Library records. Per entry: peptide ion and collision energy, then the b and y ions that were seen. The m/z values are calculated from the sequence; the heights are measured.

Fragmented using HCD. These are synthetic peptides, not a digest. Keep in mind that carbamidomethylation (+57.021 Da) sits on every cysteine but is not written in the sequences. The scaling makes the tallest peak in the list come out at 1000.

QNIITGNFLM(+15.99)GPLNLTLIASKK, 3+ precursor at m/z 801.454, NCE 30
[147.113,250] [y1]; [243.109,945] [b2]; [275.208,133] [y2]; [356.193,699] [b3]; [362.240,172] [y3]; [433.277,496] [y4]; [469.277,168] [b4]; [546.361,189] [y5]; [599.382,202] [y11^2]; [627.893,262] [y12^2]
[659.445,222] [y6]; [701.410,255] [y13^2]; [760.493,369] [y7]; [831.487,181] [y15^2]; [873.577,115] [y8]; [917.019,402] [y17^2]; [967.543,1000] [y18^2]; [987.620,361] [y9]; [1001.541,104] [b9]; [1024.085,458] [y19^2]
[1080.627,123] [y20^2]; [1197.757,340] [y11]; [1254.778,679] [y12]; [1401.813,352] [y13]

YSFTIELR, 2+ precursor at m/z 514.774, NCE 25
[175.119,60] [y1]; [251.103,561] [b2]; [265.668,7] [y4^2]; [288.203,140] [y2]; [316.192,10] [y5^2]; [389.727,214] [y6^2]; [398.171,30] [b3]; [417.246,246] [y3]; [433.243,11] [y7^2]; [499.219,66] [b4]
[530.330,417] [y4]; [612.303,9] [b5]; [631.377,729] [y5]; [741.345,4] [b6]; [778.446,1000] [y6]; [854.429,1] [b7]; [865.478,503] [y7]

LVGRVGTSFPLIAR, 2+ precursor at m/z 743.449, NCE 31
[175.119,1000] [y1]; [213.160,220] [b2]; [246.156,129] [y2]; [342.214,128] [b7^2]; [359.240,62] [y3]; [426.282,339] [b4]; [459.264,119] [b9^2]; [507.790,140] [b10^2]; [564.332,129] [b11^2]; [569.377,168] [y5]
[608.862,84] [y11^2]; [637.372,169] [y12^2]; [716.445,112] [y6]; [803.477,141] [y7]; [904.525,135] [y8]; [917.520,464] [b9]; [961.547,535] [y9]; [1060.615,521] [y10]; [1127.657,361] [b11]; [1240.741,165] [b12]
[1311.778,367] [b13]

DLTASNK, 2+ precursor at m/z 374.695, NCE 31
[147.113,302] [y1]; [229.118,248] [b2]; [260.640,10] [y5^2]; [261.156,277] [y2]; [348.188,454] [y3]; [419.225,381] [y4]; [520.273,1000] [y5]

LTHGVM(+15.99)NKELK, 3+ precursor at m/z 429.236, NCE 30
[147.113,852] [y1]; [215.139,420] [b2]; [260.197,935] [y2]; [389.239,197] [y3]; [389.710,68] [y6^2]; [409.219,108] [b4]; [439.244,78] [y7^2]; [449.234,136] [b8^2]; [467.755,453] [y8^2]; [508.288,148] [b5]
[513.755,219] [b9^2]; [517.334,119] [y4]; [536.284,1000] [y9^2]; [570.298,29] [b10^2]; [586.808,365] [y10^2]; [631.377,226] [y5]; [655.323,71] [b6]; [769.366,57] [b7]; [778.413,154] [y6]; [877.481,61] [y7]
[934.503,308] [y8]

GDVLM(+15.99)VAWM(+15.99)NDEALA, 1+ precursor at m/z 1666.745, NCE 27
[532.244,414] [b5]; [631.312,586] [b6]; [702.349,728] [b7]; [888.428,1000] [b8]; [965.403,754] [y8]; [1035.464,543] [b9]; [1036.440,266] [y9]; [1149.507,292] [b10]; [1393.576,387] [b12]; [1464.613,480] [b13]

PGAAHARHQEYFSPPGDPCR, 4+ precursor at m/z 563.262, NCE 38
[155.081,82] [b2]; [175.119,123] [y1]; [216.605,32] [y3^2]; [226.119,114] [b3]; [253.130,8] [b6^2]; [297.156,61] [b4]; [309.495,16] [b9^3]; [335.150,29] [y2]; [351.155,160] [y6^2]; [352.509,91] [b10^3]
[399.682,182] [y7^2]; [406.864,38] [b11^3]; [432.202,1000] [y3]; [434.215,64] [b5]; [463.739,154] [b9^2]; [484.897,9] [b13^3]; [505.252,32] [b6]; [528.260,536] [b10^2]; [604.251,147] [y5]; [606.278,9] [y15^3]
[609.792,298] [b11^2]; [661.353,48] [b7]; [683.326,95] [b12^2]; [701.304,530] [y6]; [718.329,140] [y19^3]; [726.842,66] [b13^2]; [798.356,103] [y7]; [885.388,28] [y8]; [926.470,12] [b9]; [1055.513,28] [b10]

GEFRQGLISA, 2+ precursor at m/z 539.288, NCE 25
[177.087,765] [y2]; [187.071,36] [b2]; [290.171,89] [y3]; [394.706,120] [b7^2]; [446.256,17] [y8^2]; [451.248,135] [b8^2]; [490.241,39] [b4]; [494.764,191] [b9^2]; [588.335,11] [y6]; [618.299,21] [b5]
[675.321,36] [b6]; [744.436,30] [y7]; [788.405,539] [b7]; [891.505,51] [y8]; [901.489,1000] [b8]; [988.521,15] [b9]

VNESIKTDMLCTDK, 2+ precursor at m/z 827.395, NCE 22
[147.113,383] [y1]; [214.119,259] [b2]; [343.161,342] [b3]; [656.318,489] [y11^2]; [720.839,472] [y12^2]; [767.343,256] [y6]; [777.861,751] [y13^2]; [882.370,246] [y7]; [983.417,883] [y8]; [1111.512,1000] [y9]
[1131.571,285] [b10]; [1224.596,337] [y10]; [1311.628,365] [y11]; [1507.677,344] [b13]

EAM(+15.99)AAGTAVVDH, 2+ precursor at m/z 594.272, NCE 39
[156.077,1000] [y1]; [201.087,138] [b2]; [271.104,834] [y2]; [348.122,204] [b3]; [370.172,485] [y3]; [419.159,38] [b4]; [469.241,144] [y4]; [540.278,116] [y5]; [641.325,54] [y6]; [698.347,197] [y7]
[769.384,145] [y8]; [840.421,115] [y9]

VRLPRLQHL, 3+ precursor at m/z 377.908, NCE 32
[132.102,244] [y1]; [256.177,129] [b2]; [269.161,119] [y2]; [311.711,349] [b5^2]; [368.253,129] [b6^2]; [369.261,116] [b3]; [382.232,24] [y6^2]; [432.282,1000] [b7^2]; [438.774,33] [y7^2]; [466.314,13] [b4]
[500.812,248] [b8^2]; [516.825,9] [y8^2]; [622.415,13] [b5]; [735.499,37] [b6]; [763.457,51] [y6]; [863.557,114] [b7]